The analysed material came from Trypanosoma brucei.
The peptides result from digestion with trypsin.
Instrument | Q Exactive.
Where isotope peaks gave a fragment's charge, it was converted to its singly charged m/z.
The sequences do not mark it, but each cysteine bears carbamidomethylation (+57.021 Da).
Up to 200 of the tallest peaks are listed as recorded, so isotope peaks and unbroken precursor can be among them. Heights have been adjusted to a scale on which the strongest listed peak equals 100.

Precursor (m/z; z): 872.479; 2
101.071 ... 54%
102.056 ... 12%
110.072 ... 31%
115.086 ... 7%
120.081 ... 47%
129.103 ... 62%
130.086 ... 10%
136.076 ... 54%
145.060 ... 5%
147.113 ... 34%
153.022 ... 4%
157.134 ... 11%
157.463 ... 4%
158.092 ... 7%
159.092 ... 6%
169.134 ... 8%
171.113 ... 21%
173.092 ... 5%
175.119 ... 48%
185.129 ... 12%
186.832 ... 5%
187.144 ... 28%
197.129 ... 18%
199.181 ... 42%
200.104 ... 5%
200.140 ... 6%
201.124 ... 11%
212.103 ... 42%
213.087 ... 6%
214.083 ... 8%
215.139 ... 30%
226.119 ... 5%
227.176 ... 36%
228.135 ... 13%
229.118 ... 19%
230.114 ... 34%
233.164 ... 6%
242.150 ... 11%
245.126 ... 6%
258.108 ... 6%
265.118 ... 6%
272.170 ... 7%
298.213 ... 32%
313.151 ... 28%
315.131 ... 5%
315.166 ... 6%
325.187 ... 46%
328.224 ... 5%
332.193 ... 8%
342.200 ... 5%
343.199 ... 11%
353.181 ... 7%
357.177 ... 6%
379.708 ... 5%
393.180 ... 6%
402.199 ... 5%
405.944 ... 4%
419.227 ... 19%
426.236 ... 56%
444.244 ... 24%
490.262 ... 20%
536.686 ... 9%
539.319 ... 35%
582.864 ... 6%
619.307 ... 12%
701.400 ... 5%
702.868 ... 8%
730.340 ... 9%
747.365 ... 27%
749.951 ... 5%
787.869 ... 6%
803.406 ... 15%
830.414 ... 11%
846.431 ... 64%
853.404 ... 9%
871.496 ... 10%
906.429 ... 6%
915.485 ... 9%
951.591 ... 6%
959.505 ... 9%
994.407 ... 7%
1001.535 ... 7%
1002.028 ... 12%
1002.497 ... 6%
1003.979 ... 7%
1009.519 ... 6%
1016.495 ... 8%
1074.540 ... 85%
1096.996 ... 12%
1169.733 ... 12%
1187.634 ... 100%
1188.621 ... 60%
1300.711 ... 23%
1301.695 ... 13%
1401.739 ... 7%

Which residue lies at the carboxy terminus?
Lysine [K].

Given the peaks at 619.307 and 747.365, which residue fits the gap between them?
The spacing comes out at 128.058. That corresponds to glutamine (Q), residue mass 128.059.

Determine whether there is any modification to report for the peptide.
No, none.

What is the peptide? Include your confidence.
1. LTQTILDIVQEASNAK: 99%

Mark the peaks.
101.071 [Imm-Q], 102.056 [Imm-E], 129.103 [y(1)-H2O], 130.086 [y(1)-NH3], 147.113 [y(1)], 187.144 [a(2)], 197.129 [b(2)-H2O], 199.181 [int(IL-CO)], 200.140 [y(2)-H2O], 201.124 [y(2)-NH3], 212.103 [int(TQ-H2O)], 215.139 [b(2)], 227.176 [int(IL)], 228.135 [int(VQ)], 229.118 [int(LD)], 230.114 [int(TQ)], 258.108 [int(QE)], 315.166 [y(3)-NH3], 325.187 [b(3)-H2O], 328.224 [int(TIL)], 332.193 [y(3)], 342.200 [int(ILD)], 343.199 [b(3)], 357.177 [int(VQE)], 402.199 [y(4)-NH3], 419.227 [y(4)], 426.236 [b(4)-H2O], 444.244 [b(4)], 490.262 [y(5)], 539.319 [b(5)-H2O], 619.307 [y(6)], 730.340 [y(7)-NH3], 747.365 [y(7)], 846.431 [y(8)], 959.505 [y(9)], 1074.540 [y(10)], 1187.634 [y(11)], 1300.711 [y(12)], 1401.739 [y(13)]

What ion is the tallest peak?
m/z 1187.634 is assigned as y(11), that is, the last 11 residues (LDIVQEASNAK), charge 1+.